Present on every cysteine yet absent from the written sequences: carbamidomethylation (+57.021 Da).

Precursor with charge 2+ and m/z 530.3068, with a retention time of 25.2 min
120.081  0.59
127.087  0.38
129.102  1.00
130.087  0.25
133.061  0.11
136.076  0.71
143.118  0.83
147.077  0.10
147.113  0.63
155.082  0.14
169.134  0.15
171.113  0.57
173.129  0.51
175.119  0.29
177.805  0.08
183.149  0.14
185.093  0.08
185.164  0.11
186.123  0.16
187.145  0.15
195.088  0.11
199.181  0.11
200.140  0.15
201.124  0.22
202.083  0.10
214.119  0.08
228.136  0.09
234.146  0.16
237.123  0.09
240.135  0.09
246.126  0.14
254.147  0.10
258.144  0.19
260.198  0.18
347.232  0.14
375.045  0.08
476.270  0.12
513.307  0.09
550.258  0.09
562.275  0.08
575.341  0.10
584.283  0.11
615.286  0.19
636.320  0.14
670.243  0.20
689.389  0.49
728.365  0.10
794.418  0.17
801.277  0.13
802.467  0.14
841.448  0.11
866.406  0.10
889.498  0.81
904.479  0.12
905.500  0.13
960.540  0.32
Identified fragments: 147.113 is y1 +K, 260.198 is y2 +I, 347.232 is y3 +S, 476.270 is y4 +E, 575.341 is y5 +V, 689.389 is y6 +N, 802.467 is y7 +L, 889.498 is y8 +S, 960.540 is y9 +A, 171.113 is b2 +VA, 258.144 is b3 +S, 129.102 is y1-H2O, 130.087 is y1-NH3, 240.135 is b3-H2O, 143.118 is a2
Top candidate: VASLNVESIK (confidence 99%)
Mods: none
Molecular formula: C46H82N12O16
Precursor error: +1.8 ppm
Matched intensity: 46%
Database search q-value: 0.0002
Neutral mass: 1058.599 Da
Order taken from the database: none

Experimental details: The sample: organism: Plasmodium falciparum; strain: NF54; extract: streptavidin pull-down of biotinylated proteins; method: nanoLC-MS/MS Orbitrap Exploris 480 DDA positive mode. Cleavage enzyme: trypsin. For these spectra the fragmentation method was HCD.